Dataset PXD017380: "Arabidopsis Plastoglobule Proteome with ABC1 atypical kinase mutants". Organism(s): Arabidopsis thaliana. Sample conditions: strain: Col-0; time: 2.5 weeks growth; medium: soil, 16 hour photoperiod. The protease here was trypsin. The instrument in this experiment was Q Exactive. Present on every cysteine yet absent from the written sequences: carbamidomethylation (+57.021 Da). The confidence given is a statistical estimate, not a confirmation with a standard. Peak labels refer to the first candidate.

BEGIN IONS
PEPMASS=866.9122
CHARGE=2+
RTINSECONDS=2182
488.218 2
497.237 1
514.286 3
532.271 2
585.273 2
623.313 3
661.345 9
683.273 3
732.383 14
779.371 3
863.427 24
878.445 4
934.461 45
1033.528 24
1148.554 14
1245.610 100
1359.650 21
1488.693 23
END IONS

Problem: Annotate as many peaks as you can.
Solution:
661.345 → y5
732.383 → y6 +A
863.427 → y7 +M
934.461 → y8 +A
1033.528 → y9 +V
1148.554 → y10 +D
1245.610 → y11 +P
623.313 → y11²⁺
1359.650 → y12 +N
1488.693 → y13 +E
488.218 → b4
585.273 → b5 +P
683.273 → b6-NH3

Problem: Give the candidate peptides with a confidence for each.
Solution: {"IMENPDVAMAFQNPR": "99%"}

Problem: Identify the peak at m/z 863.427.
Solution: It is y7 at m/z 863.427: the last 7 residues (MAFQNPR), charge 1+.

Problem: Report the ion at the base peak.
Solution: m/z 1245.610 is assigned as y11, that is, the last 11 residues (PDVAMAFQNPR), charge 1+.

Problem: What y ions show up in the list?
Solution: y5, y6, y7, y8, y9, y10, y11, y12 and y13.

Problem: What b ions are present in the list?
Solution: b4 and b5.